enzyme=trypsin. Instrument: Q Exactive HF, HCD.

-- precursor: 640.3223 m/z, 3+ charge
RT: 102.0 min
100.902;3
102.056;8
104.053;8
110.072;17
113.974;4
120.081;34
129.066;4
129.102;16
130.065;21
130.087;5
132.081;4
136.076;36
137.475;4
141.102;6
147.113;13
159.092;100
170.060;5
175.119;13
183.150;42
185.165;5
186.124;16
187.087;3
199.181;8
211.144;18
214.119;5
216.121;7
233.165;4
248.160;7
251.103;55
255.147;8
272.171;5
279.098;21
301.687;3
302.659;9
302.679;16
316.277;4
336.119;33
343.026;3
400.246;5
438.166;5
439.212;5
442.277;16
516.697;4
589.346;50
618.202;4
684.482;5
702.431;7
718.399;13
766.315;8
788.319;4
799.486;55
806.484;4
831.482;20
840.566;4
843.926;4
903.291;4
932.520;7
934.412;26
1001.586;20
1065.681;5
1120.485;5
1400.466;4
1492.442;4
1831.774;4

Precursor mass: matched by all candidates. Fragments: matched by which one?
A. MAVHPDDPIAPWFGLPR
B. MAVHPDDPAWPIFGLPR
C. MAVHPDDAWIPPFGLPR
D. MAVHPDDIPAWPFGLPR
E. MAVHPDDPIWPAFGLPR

Candidate B.

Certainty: 90%
Ions assigned: 159.092 [imm. W], 799.486 [y7], 589.346 [y5], 183.150 [PI-CO internal], 120.081 [imm. F], 934.412 [b9], 211.144 [PI internal], 110.072 [imm. H], 442.277 [y4], 175.119 [y1], 104.053 [imm. M], 766.315 [b7], 255.147 [y2-NH3], 702.431 [y6], 1120.485 [b10], 272.171 [y2], 400.246 [y7++], 439.212 [b4]